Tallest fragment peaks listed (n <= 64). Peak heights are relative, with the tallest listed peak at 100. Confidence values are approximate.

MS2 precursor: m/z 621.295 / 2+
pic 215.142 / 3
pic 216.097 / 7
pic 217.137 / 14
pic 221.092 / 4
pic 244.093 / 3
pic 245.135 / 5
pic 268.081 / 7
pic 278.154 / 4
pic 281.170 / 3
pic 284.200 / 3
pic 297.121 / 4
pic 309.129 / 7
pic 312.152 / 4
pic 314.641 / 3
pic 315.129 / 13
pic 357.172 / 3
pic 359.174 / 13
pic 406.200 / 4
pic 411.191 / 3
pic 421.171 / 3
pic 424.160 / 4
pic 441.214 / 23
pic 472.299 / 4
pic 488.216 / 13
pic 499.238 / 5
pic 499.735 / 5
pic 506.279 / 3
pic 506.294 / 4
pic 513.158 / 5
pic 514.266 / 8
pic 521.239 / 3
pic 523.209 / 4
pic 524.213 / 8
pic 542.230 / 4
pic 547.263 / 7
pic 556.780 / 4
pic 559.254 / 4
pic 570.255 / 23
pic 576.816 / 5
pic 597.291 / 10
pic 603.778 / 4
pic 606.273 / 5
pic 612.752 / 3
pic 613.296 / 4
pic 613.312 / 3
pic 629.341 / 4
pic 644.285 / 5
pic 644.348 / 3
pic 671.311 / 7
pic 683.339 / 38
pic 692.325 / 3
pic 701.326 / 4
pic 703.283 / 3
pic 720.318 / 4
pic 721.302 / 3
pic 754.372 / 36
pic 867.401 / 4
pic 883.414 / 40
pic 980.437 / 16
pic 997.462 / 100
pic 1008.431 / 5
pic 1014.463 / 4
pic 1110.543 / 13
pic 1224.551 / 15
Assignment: MINEALEYMK, firm, 99%
Chemical formula: C54H88N12O17S2
Share of listed intensity explained: 67%
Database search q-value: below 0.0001
Source protein: 3-isopropylmalate dehydratase large subunit (leuC, B2UPW8)
Position in protein: 318-327
Protein's organism: Akkermansia muciniphila
Residues the ladder does not order: M9-K10
Peaks accounted for: y8 = 997.462; y7 = 883.414; y5 = 683.339; y6 = 754.372; y3 = 441.214; y4 = 570.255; y8-NH3 = 980.437; a2 = 217.137; y9 = 1110.543; NEA internal = 315.129; b4 = 488.216; b3 = 359.174; NE-CO internal = 216.097; y9-NH3++ = 547.263; y8++ = 499.238; b2 = 245.135; b5-NH3 = 542.230; y2 = 278.154; b5 = 559.254; NEA-H2O internal = 297.121; NE internal = 244.093; INE internal = 357.172

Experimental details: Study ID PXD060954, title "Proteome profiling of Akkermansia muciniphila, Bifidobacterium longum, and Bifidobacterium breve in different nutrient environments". Source species: Akkermansia muciniphila ATCC BAA-835. Experimental condition: strain: ATCC BAA-835; treatment: monoculture; medium: BHI base medium; material: cell pellet; time: 24 h. Proteolysis was carried out with trypsin. Acquisition was done on timsTOF Pro.